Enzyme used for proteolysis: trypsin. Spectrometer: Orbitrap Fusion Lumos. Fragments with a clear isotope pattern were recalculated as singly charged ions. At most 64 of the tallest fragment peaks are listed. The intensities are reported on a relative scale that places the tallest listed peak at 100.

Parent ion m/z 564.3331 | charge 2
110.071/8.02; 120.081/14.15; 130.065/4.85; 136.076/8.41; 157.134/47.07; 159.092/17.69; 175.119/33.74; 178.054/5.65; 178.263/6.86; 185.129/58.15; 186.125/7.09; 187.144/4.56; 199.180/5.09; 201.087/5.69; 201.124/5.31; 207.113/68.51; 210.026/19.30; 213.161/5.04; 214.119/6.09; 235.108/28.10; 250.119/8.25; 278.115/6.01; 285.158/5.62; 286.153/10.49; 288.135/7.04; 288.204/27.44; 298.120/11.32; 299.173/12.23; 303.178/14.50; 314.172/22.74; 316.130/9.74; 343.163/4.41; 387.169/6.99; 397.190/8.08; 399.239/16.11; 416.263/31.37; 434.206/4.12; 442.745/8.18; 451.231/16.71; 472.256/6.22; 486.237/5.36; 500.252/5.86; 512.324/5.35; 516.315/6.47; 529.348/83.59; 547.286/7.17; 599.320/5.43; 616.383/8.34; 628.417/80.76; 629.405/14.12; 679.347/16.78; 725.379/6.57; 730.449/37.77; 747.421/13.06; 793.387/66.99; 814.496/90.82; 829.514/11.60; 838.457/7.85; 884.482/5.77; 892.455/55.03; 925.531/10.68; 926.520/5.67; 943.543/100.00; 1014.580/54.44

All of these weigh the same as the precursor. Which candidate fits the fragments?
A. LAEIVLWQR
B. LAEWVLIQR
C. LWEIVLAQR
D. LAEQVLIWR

B, that is, LAEWVLIQR. The matched b and y ions number 7 for A, 12 for B, 3 for C and 6 for D.

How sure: 99%
Interpreted peaks: a2 at 157.134, imm W at 159.092, y1 at 175.119, b2 at 185.129, AE internal at 201.087, VL internal at 213.161, y2-NH3 at 286.153, EW-CO internal at 288.135, EW-H2O internal at 298.120, y2 at 303.178, b3 at 314.172, EW internal at 316.130, AEW internal at 387.169, y3-NH3 at 399.239, y3 at 416.263, a4 at 472.256, AEWV internal at 486.237, b4 at 500.252, y4-NH3 at 512.324, y4 at 529.348, b5 at 599.320, y5 at 628.417, y6 at 814.496, y7-H2O at 925.531, y7-NH3 at 926.520, y7 at 943.543, y8 at 1014.580